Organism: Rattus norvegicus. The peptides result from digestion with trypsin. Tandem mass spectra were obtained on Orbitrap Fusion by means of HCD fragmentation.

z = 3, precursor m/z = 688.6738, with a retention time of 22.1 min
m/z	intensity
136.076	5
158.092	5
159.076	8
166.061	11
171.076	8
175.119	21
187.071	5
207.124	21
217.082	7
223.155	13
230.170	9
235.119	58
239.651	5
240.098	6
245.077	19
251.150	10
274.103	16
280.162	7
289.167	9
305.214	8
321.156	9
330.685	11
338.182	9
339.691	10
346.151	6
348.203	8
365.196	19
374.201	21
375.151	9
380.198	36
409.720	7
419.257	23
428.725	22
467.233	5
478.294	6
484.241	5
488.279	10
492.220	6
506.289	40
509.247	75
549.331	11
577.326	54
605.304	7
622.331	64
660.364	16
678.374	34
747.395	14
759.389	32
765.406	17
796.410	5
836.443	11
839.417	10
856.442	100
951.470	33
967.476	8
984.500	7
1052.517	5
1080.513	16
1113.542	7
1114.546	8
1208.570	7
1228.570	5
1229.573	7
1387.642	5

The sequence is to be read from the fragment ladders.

The precursor has m/z 688.6738 and charge 3+, which gives a neutral mass of 2063.000 Da.

The y ladder begins at 19.018 (water plus a proton) and is read from the C-terminus:
y1 175.119: +156.101 = R
y2 338.182: +163.063 = Y
y4 509.247: +171.065 = a gap, perhaps G + N
y5 622.331: +113.084 = L/I
y6 759.389: +137.058 = H
y7 856.442: +97.053 = P
y8 984.500: +128.058 = Q
y9 1113.542: +129.042 = E
y10 1228.570: +115.028 = D
From the end of the y ladder to the whole peptide (MH+): 835.44 = residues left unassigned

Starting from a proton (1.007), the b series reads from the N-terminus:
b1 419.257: +418.250 = N with the terminal +304.21
b2 506.289: +87.032 = S
b3 577.326: +71.037 = A
b4 678.374: +101.048 = T
b5 765.406: +87.032 = S
b6 836.443: +71.037 = A
b7 951.470: +115.027 = D
b8 1080.513: +129.043 = E
b9 1208.570: +128.057 = Q

Putting the steps together: [TMTpro]-NSATSADEQPHL[gap 171.065]YR. This is not a full sequence. I and L are not distinguished.

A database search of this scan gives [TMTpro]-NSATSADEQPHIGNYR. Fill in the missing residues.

The gap of 171.065 is GN, calculated 171.064.
The whole peptide comes to 2062.999 Da, against 2063.000 measured.

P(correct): 99%
Fragment assignments: y1 +R = 175.12, y2 +Y = 338.18, y4 +GN = 509.25, y5 +I = 622.33, y6 +H = 759.39, y6^2+ = 380.20, y7 +P = 856.44, y7^2+ = 428.73, y8 +Q = 984.50, y9 +E = 1113.54, y10 +D = 1228.57, b1 +[TMTpro]-N = 419.26, b2 +S = 506.29, b3 +A = 577.33, b4 +T = 678.37, b5 +S = 765.41, b6 +A = 836.44, b7 +D = 951.47, b8 +E = 1080.51, b9 +Q = 1208.57, y1-17 = 158.09, y2-17 = 321.16, y4-17 = 492.22, y5-17 = 605.30, y7-17 = 839.42, y8-17 = 967.48, y8-17^2+ = 484.24, b2-18 = 488.28, b4-18 = 660.36, b5-18 = 747.40, a2 = 478.29, a3 = 549.33, a8 = 1052.52, internal SA = 159.08, internal AD = 187.07, internal PH-28 = 207.12, internal DE-28 = 217.08, internal HI-28 = 223.16, internal PH = 235.12, internal DE = 245.08, internal HI = 251.15, internal SAD = 274.10, internal PHI = 348.20, internal TSAD = 375.15, immonium Y = 136.08, whole tag = 305.21, y9 isotope = 1114.55, y10 isotope = 1229.57